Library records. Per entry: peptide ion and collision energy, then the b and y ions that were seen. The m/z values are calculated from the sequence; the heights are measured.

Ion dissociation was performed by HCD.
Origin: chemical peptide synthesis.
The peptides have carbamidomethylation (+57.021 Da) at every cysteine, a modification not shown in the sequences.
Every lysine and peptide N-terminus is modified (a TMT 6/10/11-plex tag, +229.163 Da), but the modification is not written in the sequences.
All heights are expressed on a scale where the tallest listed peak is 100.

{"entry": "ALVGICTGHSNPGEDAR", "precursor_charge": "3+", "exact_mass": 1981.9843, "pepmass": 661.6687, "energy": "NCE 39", "data": [[175.119,22,"y1"],[246.156,100,"y2"],[301.207,17,"b1"],[361.183,8,"y3"],[414.291,30,"b2"],[490.226,2,"y4"],[491.720,4,"y9++"],[513.360,30,"b3"],[547.247,6,"y5"],[569.816,7,"b9++"],[570.381,77,"b4"],[613.332,6,"b10++"],[644.300,46,"y6"],[670.353,7,"b11++"],[683.465,35,"b5"],[758.343,18,"y7"],[843.496,18,"b6"],[845.375,43,"y8"],[869.425,2,"b15++"],[944.544,8,"b7"],[982.434,7,"y9"],[1001.565,19,"b8"],[1039.455,9,"y10"],[1140.503,4,"y11"],[1300.533,3,"y12"]]}

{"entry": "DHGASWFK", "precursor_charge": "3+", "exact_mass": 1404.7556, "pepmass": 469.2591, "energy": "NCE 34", "data": [[241.632,41,"b2++"],[262.176,3,"y2++"],[270.142,73,"b3++"],[305.661,35,"b4++"],[345.197,11,"b1"],[349.177,27,"b5++"],[355.215,1,"y3++"],[376.276,70,"y1"],[442.217,4,"b6++"],[482.256,12,"b2"],[523.344,100,"y2"],[539.278,15,"b3"],[610.315,16,"b4"],[697.347,18,"b5"],[709.423,14,"y3"],[796.456,12,"y4"],[867.493,1,"y5"],[883.426,1,"b6"]]}

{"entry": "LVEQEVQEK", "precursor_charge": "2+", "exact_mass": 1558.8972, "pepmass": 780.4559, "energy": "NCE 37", "data": [[343.254,100,"b1"],[376.276,57,"y1"],[442.323,52,"b2"],[505.318,35,"y2"],[571.365,52,"b3"],[633.377,43,"y3"],[699.424,32,"b4"],[732.445,35,"y4"],[828.466,72,"b5"],[861.488,22,"y5"],[927.535,31,"b6"],[989.547,20,"y6"],[1055.593,19,"b7"],[1118.589,28,"y7"],[1184.636,13,"b8"],[1217.657,27,"y8"]]}

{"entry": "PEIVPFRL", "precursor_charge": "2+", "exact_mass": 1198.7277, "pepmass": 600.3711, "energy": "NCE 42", "data": [[132.102,5,"y1"],[288.203,5,"y2"],[456.266,75,"b2"],[532.324,24,"y4"],[534.824,7,"b7++"],[569.350,100,"b3"],[631.393,25,"y5"],[668.418,97,"b4"],[744.477,22,"y6"],[765.471,3,"b5"],[873.519,5,"y7"]]}

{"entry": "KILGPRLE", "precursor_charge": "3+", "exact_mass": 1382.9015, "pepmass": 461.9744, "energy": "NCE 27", "data": [[148.060,29,"y1"],[261.145,21,"y2"],[294.218,66,"b1++"],[350.760,72,"b2++"],[407.302,100,"b3++"],[435.812,66,"b4++"],[514.298,9,"y4"],[571.320,53,"y5"],[684.404,34,"y6"],[797.488,22,"y7"]]}

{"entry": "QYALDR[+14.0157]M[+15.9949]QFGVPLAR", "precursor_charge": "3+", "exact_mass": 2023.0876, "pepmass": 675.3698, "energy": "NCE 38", "data": [[120.081,19,"imm. F"],[175.119,100,"y1"],[246.156,6,"y2"],[358.229,47,"b1"],[456.293,59,"y4"],[495.782,8,"b6++"],[521.292,21,"b2"],[592.329,33,"b3"],[602.835,17,"y10++"],[612.383,44,"y6"],[705.413,23,"b4"],[735.374,27,"b10++"],[759.451,35,"y7"],[784.908,21,"b11++"],[820.440,57,"b5"],[887.510,29,"y8"]]}

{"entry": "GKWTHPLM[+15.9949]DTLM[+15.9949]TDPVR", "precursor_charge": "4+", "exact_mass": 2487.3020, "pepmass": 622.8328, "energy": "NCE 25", "data": [[175.119,6,"y1"],[371.240,50,"y3"],[426.929,31,"b7+++"],[475.941,19,"b8+++"],[514.283,19,"b9+++"],[534.821,100,"b5++"],[547.966,25,"b10+++"],[585.660,12,"b11+++"],[587.315,19,"y5"],[634.672,19,"b12+++"],[639.890,12,"b7++"],[706.697,31,"b14+++"],[710.844,25,"y12++"],[734.350,19,"y6"],[770.921,6,"b9++"],[847.434,6,"y7"],[1210.544,6,"y10"]]}

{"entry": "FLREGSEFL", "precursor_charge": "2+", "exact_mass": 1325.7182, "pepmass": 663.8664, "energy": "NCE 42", "data": [[132.102,36,"y1"],[279.170,55,"y2"],[377.239,77,"b1"],[388.237,11,"b4++"],[416.748,16,"b5++"],[460.264,26,"b6++"],[490.323,61,"b2"],[524.785,100,"b7++"],[598.319,21,"b8++"],[646.424,4,"b3"],[832.488,3,"b5"],[837.410,22,"y7"],[919.520,6,"b6"],[950.494,21,"y8"],[1048.562,19,"b7"]]}